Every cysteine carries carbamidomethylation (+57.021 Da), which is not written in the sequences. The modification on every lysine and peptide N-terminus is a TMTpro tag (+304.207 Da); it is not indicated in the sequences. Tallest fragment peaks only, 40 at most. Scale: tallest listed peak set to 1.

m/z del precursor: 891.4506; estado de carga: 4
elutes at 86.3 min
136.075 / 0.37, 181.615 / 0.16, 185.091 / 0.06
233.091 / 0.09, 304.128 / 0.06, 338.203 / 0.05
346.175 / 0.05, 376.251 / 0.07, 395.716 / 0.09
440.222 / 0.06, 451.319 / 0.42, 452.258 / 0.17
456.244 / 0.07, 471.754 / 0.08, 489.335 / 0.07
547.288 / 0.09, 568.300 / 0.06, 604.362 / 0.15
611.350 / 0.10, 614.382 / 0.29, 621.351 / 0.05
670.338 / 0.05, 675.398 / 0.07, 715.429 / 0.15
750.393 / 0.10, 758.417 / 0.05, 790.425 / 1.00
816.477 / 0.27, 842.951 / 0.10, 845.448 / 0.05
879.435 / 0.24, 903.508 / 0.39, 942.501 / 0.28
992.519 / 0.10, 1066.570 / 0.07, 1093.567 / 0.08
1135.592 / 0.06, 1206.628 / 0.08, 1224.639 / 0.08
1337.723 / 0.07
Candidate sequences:
1) SQTEEITSTTDSVYTGGTEVMVPSFCK (prob. 90%)
Modifications: only the fixed ones
Precursor mass error: +10.7 ppm
Cleavages seen: 10 of 26
Protein match: E3 SUMO-protein ligase RanBP2 (RANBP2, P49792)
Location: 2766-2792
Species: Homo sapiens
Neutral mass: 3561.773 Da
What each peak is:
mz,ion
136.075,imm Y
451.319,y1
471.754,y5^2+
611.350,y2
621.351,b3
750.393,b4
758.417,y3
845.448,y4
879.435,b5
942.501,y5
992.519,b6
1093.567,b7

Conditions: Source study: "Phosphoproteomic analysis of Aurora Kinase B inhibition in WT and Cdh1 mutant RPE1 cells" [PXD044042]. Taxonomy: Homo sapiens. Conditions of this sample: strain: RPE1; material: cells; tmt mix: wild type and Cdh1 mutant, barasertib and untreated. Cleavage enzyme: trypsin. Instrument and fragmentation method: Orbitrap Eclipse, HCD.